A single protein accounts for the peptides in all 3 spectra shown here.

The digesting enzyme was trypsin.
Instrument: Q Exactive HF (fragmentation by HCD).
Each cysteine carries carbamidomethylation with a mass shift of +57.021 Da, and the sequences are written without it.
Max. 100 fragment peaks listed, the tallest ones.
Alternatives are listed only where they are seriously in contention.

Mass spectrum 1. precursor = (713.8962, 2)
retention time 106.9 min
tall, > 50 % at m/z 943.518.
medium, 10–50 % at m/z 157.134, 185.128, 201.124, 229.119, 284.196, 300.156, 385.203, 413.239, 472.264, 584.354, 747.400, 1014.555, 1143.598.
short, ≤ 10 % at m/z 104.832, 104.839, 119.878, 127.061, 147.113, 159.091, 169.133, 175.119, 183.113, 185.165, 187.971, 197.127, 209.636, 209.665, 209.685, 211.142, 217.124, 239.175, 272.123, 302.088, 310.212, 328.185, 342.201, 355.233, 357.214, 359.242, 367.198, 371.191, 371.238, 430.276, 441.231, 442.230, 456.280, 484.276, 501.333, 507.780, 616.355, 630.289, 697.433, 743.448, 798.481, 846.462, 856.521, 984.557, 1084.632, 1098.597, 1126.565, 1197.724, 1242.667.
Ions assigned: 157.134: a2 | 159.091: imm(W) | 169.133: internal PV-CO | 175.119: y1 | 185.128: b2 | 197.127: internal PV | 201.124: internal VE-CO | 229.119: internal VE | 284.196: b3 | 300.156: internal VEA | 342.201: internal LVE | 359.242: y3 | 413.239: b4 | 430.276: y4 | 456.280: a5 | 472.264: y8²⁺ | 484.276: b5 | 507.780: y9²⁺ | 616.355: y5 | 747.400: y6 | 846.462: y7 | 943.518: y8 | 1014.555: y9 | 1126.565: y10-NH3 | 1143.598: y10 | 1242.667: y11
Proposed peptide: ALVEAPVMWAALR
ID confidence: confident

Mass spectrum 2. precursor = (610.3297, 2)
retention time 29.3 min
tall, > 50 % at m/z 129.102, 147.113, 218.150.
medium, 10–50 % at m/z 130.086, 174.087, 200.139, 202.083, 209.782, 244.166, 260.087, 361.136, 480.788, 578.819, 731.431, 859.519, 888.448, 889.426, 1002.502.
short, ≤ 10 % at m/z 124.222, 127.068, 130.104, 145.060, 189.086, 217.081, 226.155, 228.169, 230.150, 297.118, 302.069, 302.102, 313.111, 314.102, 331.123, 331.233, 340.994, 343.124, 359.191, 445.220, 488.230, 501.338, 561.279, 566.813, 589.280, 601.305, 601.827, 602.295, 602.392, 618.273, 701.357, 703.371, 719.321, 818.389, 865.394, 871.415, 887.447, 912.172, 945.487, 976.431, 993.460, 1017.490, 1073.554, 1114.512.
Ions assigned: 129.102: y1-H2O | 130.086: y1-NH3 | 130.104: y1-H2O 13C | 145.060: b2 | 147.113: y1 | 189.086: internal DT-CO | 200.139: y2-H2O | 217.081: internal DT | 218.150: y2 | 230.150: internal TK | 260.087: b3 | 331.233: y3 | 343.124: b4-H2O | 359.191: internal TKE | 361.136: b4 | 445.220: b9²⁺ | 480.788: y9²⁺ | 501.338: y5 | 566.813: y11²⁺ | 602.392: y6 | 618.273: b6 | 719.321: b7 | 731.431: y7 | 818.389: b8 | 859.519: y8 | 871.415: b9-H2O | 889.426: b9 | 1002.502: b10 | 1073.554: b11
Proposed peptide: SGDTKETVAIAK
ID confidence: confident

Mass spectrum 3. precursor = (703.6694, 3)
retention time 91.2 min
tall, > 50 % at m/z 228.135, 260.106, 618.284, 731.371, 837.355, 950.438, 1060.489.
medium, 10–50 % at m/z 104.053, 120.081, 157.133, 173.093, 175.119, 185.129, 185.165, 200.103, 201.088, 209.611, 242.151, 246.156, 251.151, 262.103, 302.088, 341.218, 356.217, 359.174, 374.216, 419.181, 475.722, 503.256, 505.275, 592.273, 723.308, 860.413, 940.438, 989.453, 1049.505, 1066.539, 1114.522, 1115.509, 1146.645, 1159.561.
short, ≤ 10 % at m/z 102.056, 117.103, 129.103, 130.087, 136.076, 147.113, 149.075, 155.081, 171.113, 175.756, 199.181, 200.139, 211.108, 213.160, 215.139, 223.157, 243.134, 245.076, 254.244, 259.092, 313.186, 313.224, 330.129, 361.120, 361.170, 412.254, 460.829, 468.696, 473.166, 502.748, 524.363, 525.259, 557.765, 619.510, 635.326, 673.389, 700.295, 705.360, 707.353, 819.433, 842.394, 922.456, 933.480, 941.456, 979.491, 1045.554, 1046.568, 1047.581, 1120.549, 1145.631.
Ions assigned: 102.056: imm(E) | 104.053: imm(M) | 171.113: internal VA | 173.093: internal AE-CO | 175.119: y1 | 185.165: internal LV-CO | 200.103: internal QA | 200.139: internal NL-CO | 201.088: internal AE | 213.160: internal LV | 215.139: internal EI-CO | 223.157: a2 | 228.135: internal NL | 243.134: internal EI | 245.076: internal ED | 246.156: y2 | 251.151: b2 | 259.092: internal EE | 330.129: internal AEE | 359.174: internal MNL | 361.120: internal DMN | 374.216: y3 | 419.181: b7²⁺ | 475.722: b8²⁺ | 503.256: y4 | 525.259: b9²⁺ | 592.273: b5 | 618.284: y5 | 700.295: internal PEDMNL | 723.308: b6 | 731.371: y6 | 837.355: b7 | 842.394: y7-H2O | 860.413: y7 | 950.438: b8 | 989.453: y8 | 1049.505: b9 | 1060.489: y9 | 1120.549: b10 | 1159.561: y10
Proposed peptide: HLPEDMNLVAEEIDEQAR
ID confidence: confident

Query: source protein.
Fructosamine deglycase (BSQ49_12370, A0A3Q8CB36, Liquorilactobacillus hordei).

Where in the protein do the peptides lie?
SGDTKETVAIAK (93-104), HLPEDMNLVAEEIDEQAR (170-187), ALVEAPVMWAALR (295-307).

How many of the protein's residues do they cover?
Together they cover 43 out of 332 residues (13%).